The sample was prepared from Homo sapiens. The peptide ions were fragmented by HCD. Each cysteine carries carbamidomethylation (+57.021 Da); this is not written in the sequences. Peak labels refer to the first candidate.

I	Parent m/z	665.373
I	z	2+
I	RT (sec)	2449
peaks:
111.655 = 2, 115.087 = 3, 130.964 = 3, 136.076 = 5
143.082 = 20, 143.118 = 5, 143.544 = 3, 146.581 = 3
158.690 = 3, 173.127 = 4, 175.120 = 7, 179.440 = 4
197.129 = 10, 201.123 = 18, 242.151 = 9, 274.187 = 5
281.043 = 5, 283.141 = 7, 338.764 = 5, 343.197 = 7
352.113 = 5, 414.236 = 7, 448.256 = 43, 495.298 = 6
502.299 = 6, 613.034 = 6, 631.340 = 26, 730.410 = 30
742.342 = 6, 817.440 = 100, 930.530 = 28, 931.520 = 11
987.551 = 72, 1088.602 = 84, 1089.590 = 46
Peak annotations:
- a2, 115.087
- b2, 143.082
- internal VT-CO, 173.127
- y1, 175.120
- internal VT, 201.123
- b3, 242.151
- y2, 274.187
- b4, 343.197
- b6-H2O, 495.298
- y4, 502.299
- y5, 631.340
- y6, 730.410
- y7, 817.440
- y8, 930.530
- y9, 987.551
- y10, 1088.602
Best candidate: AAVTGLSVEEVVR
Probability: 99%
Mods: none
Bonds covered: 10 of 12
Organism: Homo sapiens